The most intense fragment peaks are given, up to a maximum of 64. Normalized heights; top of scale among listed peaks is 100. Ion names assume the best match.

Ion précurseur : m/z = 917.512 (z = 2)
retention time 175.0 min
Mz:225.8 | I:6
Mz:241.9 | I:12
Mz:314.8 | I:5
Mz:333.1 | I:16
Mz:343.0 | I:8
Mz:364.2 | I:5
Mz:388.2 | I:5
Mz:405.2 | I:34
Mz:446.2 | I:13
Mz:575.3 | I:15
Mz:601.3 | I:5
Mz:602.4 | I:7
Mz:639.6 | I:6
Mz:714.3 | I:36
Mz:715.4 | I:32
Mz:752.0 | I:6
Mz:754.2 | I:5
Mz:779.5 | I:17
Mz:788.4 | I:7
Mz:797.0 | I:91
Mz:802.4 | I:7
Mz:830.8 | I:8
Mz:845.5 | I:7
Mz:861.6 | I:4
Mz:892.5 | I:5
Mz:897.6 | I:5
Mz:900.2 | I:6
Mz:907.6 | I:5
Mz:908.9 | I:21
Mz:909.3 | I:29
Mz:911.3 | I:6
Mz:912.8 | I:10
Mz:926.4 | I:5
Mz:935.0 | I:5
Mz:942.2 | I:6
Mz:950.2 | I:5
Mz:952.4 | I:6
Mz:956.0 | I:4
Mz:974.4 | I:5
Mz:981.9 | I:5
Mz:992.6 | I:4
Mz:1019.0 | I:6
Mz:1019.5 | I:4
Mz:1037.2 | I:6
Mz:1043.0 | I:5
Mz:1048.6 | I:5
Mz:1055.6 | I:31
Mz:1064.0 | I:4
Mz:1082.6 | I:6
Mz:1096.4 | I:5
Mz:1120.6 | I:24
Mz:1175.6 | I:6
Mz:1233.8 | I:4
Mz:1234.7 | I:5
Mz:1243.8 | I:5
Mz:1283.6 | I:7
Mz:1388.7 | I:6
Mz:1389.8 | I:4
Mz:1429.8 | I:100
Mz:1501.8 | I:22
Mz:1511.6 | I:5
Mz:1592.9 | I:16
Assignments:
m/z 333.1: y2 +WK
m/z 446.2: y3 +I
m/z 575.3: y4 +E
m/z 779.5: y6 +GF
m/z 892.5: y7 +L
m/z 1120.6: y9 +NN
m/z 1429.8: y12 +PVI
m/z 1592.9: y13 +Y
m/z 797.0: y13^2
m/z 405.2: b3 +LQY
m/z 601.3: b5 +PV
m/z 714.3: b6 +I
m/z 1055.6: b9 +NNL
m/z 1388.7: b12 +GFE
m/z 1501.8: b13 +I
m/z 388.2: b3-17
m/z 909.3: precursor-17^2
m/z 1389.8: b12+i
Peptide call: LQYPVINNLGFEIWK
ID confidence: 0.99
PTMs: none
Formula: C89H132N20O22
Intensity explained: 61%
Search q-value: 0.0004
Protein: CO dehydrogenase/acetyl-CoA synthase delta subunit, TIM barrel (dsmv_0558, S7UU38)
Species: Desulfococcus multivorans
Order taken from the database: L1-Q2, P4-V5, G10-F11, W14-K15

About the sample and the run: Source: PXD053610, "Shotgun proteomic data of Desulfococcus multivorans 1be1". Sample organism: Desulfococcus multivorans DSM 2059. Experimental condition: strain: 1be1 (DSM 2059); material: cells; extract: whole-cell lysate, tryptic digest (soluble proteins, shotgun). The digest was prepared with trypsin. Acquired on Bruker Daltonics amaZon series. Low-resolution MS/MS; allow 0.5 m/z on fragment masses.